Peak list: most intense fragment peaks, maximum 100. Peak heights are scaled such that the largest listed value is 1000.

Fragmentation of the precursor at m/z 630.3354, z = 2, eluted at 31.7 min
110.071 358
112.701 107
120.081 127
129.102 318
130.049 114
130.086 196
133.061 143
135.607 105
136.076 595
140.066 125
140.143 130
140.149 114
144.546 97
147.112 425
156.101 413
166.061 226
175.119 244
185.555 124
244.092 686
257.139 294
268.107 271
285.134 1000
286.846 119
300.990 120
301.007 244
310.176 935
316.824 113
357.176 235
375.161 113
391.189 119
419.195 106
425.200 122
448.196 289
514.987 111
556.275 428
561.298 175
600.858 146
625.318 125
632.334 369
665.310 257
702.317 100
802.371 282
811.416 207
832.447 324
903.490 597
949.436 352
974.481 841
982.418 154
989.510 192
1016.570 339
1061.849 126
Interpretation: DQIAK[Lactyl]AAVSER
Est. probability: 90%
Lower-ranked matches: -
Modifications: lactylation on K5 | Formula: C52H90N16O20 | Monoisotopic mass: 1258.6517 Da | Matched intensity: 22% | Bond coverage: 7 of 10 | Order taken from the database: D1-Q2, A7-V8, S9-E10
Fragment assignments: b2 (244.09), y8 (903.49), y6 (632.33), y9 (1016.57), y7 (832.45), y1 (175.12), b3 (357.18), y5 (561.30), y3 (391.19)

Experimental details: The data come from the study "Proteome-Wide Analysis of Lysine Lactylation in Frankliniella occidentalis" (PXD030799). Taxonomy: Frankliniella sp. BIOUG14947-G11. Conditions of this sample: material: whole insect; extract: anti-lactyllysine immunoaffinity enrichment. Protein cleavage by trypsin. Instrument used: Q Exactive HF. Fragmentation used: HCD.